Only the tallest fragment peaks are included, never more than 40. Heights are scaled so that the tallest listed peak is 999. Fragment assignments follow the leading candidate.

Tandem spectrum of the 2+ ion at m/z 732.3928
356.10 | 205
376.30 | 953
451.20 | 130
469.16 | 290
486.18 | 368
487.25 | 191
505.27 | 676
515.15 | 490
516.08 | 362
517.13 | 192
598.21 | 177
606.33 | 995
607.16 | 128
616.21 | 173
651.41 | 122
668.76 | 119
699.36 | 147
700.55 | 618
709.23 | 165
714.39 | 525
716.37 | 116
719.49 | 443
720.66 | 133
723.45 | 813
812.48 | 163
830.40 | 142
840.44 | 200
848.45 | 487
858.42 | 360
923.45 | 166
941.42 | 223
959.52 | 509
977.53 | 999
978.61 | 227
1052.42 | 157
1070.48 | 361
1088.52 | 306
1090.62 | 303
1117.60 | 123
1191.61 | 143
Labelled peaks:
y1 +K[TMT6plex]: 376.30
y2 +E: 505.27
y3 +T: 606.33
y4 +L: 719.49
y5 +E: 848.45
y6 +E: 977.53
y7 +I: 1090.62
y8 +T: 1191.61
b7: 616.21
b9 +EL: 858.42
b10 +T: 959.52
b11 +E: 1088.52
y10-18^2: 651.41
b5-18: 356.10
b6-18: 469.16
b7-18: 598.21
b9-18: 840.44
b10-18: 941.42
b11-18: 1070.48
a9 or y5-18: 830.40
parent-18^2: 723.45
y3+i: 607.16
y4+i: 720.66
y6+i: 978.61
Sequence: SGGATIEELTEK[TMT6plex] (high, 99%)
Modified residues: a TMT 6/10/11-plex tag on K12
Theoretical neutral mass: 1462.7718 Da
Error: -0.5 ppm
Share of listed intensity explained: 70%
Cleavages seen: 8 of 11
Protein match: Protein SON (SON, P18583)
Location: 2097-2108
Stretches of unproven order: S1-A4

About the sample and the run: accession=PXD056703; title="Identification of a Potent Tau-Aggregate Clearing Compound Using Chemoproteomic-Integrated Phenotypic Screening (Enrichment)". The sample comes from Homo sapiens. Experimental condition: strain: SH-SY5Y; material: cell lysate; extract: streptavidin enrichment of probe-labelled proteins. The protein sample was treated with trypsin for digestion. The measurements used Orbitrap Fusion Lumos as the mass spectrometer and CID for fragmentation. Expect fragment mass errors of up to 0.5 m/z.